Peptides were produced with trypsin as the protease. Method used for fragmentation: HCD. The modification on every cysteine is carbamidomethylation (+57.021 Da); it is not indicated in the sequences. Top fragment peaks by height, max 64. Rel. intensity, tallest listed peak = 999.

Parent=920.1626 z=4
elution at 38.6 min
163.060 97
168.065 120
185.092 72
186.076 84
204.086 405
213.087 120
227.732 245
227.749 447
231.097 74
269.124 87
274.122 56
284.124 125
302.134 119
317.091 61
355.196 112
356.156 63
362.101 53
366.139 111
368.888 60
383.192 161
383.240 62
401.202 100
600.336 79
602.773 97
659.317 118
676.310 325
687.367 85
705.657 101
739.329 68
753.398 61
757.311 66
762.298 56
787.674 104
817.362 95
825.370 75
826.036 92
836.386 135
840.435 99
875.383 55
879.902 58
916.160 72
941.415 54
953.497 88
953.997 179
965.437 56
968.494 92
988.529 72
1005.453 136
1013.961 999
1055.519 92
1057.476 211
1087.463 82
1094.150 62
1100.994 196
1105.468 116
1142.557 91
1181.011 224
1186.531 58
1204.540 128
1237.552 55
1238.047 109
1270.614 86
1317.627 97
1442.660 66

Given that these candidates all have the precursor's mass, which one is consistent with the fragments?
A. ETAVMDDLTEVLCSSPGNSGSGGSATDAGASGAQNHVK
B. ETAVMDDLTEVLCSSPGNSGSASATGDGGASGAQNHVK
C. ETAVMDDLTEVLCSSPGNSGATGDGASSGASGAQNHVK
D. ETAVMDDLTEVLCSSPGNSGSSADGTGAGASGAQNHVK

Answer: C, ETAVMDDLTEVLCSSPGNSGATGDGASSGASGAQNHVK. The number of matched b and y ions is 23 for A, 23 for B, 27 for C and 23 for D.

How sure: almost certain, 99%
Labelled peaks: 185.092: internal-SP | 213.087: b2-H2O | 231.097: b2 | 269.124: internal-PGN | 274.122: internal-LC | 284.124: b3-H2O | 302.134: b3 | 356.156: internal-SPGN | 362.101: internal-MDD | 383.192: b4-H2O | 383.240: y3 | 401.202: b4 | 676.310: y23+++ | 753.398: y7 | 762.298: b7 | 787.674: y26+++ | 825.370: y27+++ | 836.386: y19++ | 840.435: y8 | 875.383: b8 | 879.902: y20++ | 965.437: y22++ | 968.494: y10 | 1005.453: y23-NH3++ | 1013.961: y23++ | 1055.519: y11 | 1057.476: y24++ | 1087.463: b10-H2O | 1100.994: y25++ | 1105.468: b10 | 1142.557: y12 | 1181.011: y26++ | 1186.531: b11-H2O | 1204.540: b11 | 1237.552: y27++ | 1238.047: y27++ M+1 | 1270.614: y14 | 1317.627: b12 | 1442.660: y16